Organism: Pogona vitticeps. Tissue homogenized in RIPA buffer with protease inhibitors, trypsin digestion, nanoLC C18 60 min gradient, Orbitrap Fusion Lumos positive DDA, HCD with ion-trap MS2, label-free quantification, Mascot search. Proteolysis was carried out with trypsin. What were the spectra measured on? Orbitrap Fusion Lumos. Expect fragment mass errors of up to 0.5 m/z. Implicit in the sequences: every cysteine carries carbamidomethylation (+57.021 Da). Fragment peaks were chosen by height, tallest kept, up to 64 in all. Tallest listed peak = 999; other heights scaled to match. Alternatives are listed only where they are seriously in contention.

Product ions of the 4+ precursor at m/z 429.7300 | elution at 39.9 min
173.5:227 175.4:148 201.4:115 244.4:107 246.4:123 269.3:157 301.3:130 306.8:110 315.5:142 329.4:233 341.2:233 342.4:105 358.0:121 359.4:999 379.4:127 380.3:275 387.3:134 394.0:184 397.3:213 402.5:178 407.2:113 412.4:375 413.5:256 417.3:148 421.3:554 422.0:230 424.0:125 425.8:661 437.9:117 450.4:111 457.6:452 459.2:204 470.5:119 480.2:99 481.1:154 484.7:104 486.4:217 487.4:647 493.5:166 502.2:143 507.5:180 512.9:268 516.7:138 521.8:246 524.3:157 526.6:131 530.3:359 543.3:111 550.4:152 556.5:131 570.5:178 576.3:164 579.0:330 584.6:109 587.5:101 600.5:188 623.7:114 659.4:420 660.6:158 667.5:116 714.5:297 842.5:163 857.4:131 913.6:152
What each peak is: 244.4: y4(2+); 358.0: y6(2+); 359.4: y3; 397.3: b3; 422.0: y7(2+); 437.9: b7(2+); 457.6: y8(2+); 487.4: y4; 521.8: y9(2+); 530.3: y13(3+); 543.3: b4-17; 579.0: y10(2+); 600.5: y5; 714.5: y6; 842.5: y7; 913.6: y8
ID: KMHYNEAQNIKLAR
Est. probability: 0.99
PTMs: none
Chemical formula: C74H122N24O21S
Error: -1.6 ppm
Bonds covered: 10 of 13
Source protein: Protein phosphatase inhibitor 2 isoform X1 (PPP1R2, A0ABM5G4E9)
Species: Pogona vitticeps